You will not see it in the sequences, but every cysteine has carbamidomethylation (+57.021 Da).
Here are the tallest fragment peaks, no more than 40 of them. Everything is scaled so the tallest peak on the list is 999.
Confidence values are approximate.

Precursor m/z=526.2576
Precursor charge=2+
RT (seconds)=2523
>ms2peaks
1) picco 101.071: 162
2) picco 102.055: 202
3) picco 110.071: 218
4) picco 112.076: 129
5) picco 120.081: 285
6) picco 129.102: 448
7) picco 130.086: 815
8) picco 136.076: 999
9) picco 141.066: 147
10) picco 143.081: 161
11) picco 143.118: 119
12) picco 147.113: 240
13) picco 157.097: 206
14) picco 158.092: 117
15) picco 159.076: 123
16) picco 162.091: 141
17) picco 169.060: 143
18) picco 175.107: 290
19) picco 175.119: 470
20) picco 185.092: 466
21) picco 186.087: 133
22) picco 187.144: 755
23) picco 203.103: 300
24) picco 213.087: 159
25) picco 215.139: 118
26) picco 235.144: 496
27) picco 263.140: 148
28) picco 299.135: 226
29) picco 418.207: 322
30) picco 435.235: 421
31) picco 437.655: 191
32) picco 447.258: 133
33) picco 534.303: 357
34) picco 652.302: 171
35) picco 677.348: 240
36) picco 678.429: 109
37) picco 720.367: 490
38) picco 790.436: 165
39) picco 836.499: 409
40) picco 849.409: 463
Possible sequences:
- TTEGEVPYR [firm, 99%]
Molecular formula: C45H70N12O17
Theoretical neutral mass: 1050.4982 Da
Error: +2.3 ppm
Intensity explained: 42%
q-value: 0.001
Precursor neutral mass: 1050.501 Da
Cleavage: one end was not made by the enzyme
Order taken from the database: G4-E5, P7-Y8
Fragment assignments: 102.055 [imm E], 136.076 [imm Y], 158.092 [y_1-NH3+], 175.107 [a_2+], 175.119 [y_1+], 185.092 [b_2-H2O+], 203.103 [b_2+], 418.207 [y_3-NH3+], 435.235 [y_3+], 534.303 [y_4+], 720.367 [y_6+], 849.409 [y_7+]

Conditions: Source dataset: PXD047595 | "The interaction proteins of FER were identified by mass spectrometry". The sample was prepared from Arabidopsis thaliana. Sample conditions: genotype: FER-GFP transgenic; treatment: FER-GFP pull-down. Enzyme: trypsin. Instrument = Q Exactive Plus; fragmentation = HCD.